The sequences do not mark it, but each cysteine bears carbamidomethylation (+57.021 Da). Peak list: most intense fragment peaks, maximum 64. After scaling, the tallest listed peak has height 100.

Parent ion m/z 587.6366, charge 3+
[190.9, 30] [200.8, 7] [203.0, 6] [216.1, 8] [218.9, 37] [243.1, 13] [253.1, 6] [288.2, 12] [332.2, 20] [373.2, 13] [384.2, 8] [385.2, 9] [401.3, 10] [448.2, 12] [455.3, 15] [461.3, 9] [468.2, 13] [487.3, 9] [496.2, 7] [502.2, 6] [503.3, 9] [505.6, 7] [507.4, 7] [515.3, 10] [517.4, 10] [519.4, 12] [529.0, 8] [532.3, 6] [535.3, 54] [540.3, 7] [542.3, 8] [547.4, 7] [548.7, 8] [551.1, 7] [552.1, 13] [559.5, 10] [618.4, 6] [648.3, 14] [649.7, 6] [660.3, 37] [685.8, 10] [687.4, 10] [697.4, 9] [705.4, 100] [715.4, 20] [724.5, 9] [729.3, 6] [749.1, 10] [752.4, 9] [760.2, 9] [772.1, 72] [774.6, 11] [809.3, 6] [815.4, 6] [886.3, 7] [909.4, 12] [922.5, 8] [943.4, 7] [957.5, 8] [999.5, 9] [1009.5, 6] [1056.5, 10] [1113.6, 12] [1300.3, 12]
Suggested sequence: SMLEIMHDVGLSTLSK
Assignment confidence: 99%
Modifications: none; Molecular formula: C75H129N19O25S2; Monoisotopic mass: 1759.8848 Da; Precursor error: +1.8 ppm; Explained intensity: 49%; Cleavages seen: 7 of 15; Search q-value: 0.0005; Measured neutral mass: 1759.888 Da
Marked peaks:
190.9: a2
216.1: y2-H2O
218.9: b2
332.2: b3
448.2: y4
461.3: b4
515.3: y14+++
535.3: y5
648.3: y6
687.4: y7-H2O or b6-H2O
705.4: y7 or b6
715.4: y13++
772.1: y14++
957.5: b8
1056.5: y10 or b9
1113.6: b10

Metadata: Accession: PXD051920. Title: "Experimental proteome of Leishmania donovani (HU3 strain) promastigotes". The analysed material came from Leishmania donovani. Deep proteome profiling of Leishmania donovani HU3 promastigotes used for proteogenomic re-annotation of the genome, including new protein-coding genes, N-terminal extensions and post-translational modifications. A single cultured sample was digested by different procedures (S-Trap or in-gel, trypsin or chymotrypsin) and analysed by LC-MS/MS; there are no experimental groups. Proteolysis: trypsin. MS instrument: LTQ Orbitrap Velos. Fragment tolerance: 0.5 m/z.